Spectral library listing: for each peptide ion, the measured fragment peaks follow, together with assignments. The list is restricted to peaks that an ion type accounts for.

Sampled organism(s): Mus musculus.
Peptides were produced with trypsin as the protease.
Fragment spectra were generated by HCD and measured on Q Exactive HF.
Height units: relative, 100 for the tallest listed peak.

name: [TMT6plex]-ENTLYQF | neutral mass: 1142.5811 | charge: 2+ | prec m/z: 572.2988
101.071   12.7 <immonium Q>,
102.055   4.2 <immonium E>,
120.081   29.1 <immonium F>,
136.076   100.0 <immonium Y>,
166.086   18.5 <y1+>,
230.170   28.7 <whole tag>,
276.134   26.0 <y2-H2O+>,
277.118   13.7 <y2-NH3+>,
292.129   5.2 <int YQ>,
331.218   4.5 <a1+>,
359.213   13.2 <b1+>,
445.261   3.5 <a2+>,
473.256   26.6 <b2+>,
546.309   34.1 <a3+>,
556.293   15.2 <b3-H2O+>,
574.303   92.0 <b3+>,
659.393   25.0 <a4+>,
669.377   6.3 <b4-H2O+>,
687.388   43.9 <b4+>,
822.456   5.9 <a5+>,
850.451   6.4 <b5+>
P(correct): 98%